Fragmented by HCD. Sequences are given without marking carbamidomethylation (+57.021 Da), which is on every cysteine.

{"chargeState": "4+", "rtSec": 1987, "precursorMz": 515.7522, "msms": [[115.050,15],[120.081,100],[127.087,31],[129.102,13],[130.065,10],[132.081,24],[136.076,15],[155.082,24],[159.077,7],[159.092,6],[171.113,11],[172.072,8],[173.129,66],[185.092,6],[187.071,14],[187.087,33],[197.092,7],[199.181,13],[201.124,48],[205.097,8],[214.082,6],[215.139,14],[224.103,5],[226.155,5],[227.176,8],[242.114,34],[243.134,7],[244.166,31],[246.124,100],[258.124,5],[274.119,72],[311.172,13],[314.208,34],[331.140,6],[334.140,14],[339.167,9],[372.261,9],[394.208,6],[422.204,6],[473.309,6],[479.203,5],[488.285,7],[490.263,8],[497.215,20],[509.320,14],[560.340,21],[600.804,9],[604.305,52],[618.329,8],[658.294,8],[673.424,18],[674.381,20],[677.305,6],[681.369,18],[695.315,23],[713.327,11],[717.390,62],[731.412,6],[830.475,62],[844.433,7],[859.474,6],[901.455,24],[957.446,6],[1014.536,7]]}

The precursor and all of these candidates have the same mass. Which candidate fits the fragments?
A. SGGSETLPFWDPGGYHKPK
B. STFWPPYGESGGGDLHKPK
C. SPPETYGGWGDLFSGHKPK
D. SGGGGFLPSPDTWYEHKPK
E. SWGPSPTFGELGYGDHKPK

The answer is SWGPSPTFGELGYGDHKPK, option E. Tally of matched b and y ions: 4 for A, 4 for B, 5 for C, 5 for D and 12 for E.

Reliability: very high, 99%
Peaks accounted for:
  120.081 imm(F)
  246.124 a2
  274.119 b2
  242.114 int(GPS)
  244.166 y2
  901.455 y8
  695.315 b7-H2O
  497.215 b5-H2O
  681.369 y6
  136.076 imm(Y)
  334.140 int(FGE)
  509.320 y4
  129.102 y1-H2O
  713.327 b7
  339.167 int(GPSP)
  600.804 y11^2
  372.261 y3
  1014.536 y9
  844.433 y7
  159.092 imm(W)
  957.446 b18^2
  331.140 b3
  226.155 y2-H2O
  224.103 int(GPS-H2O)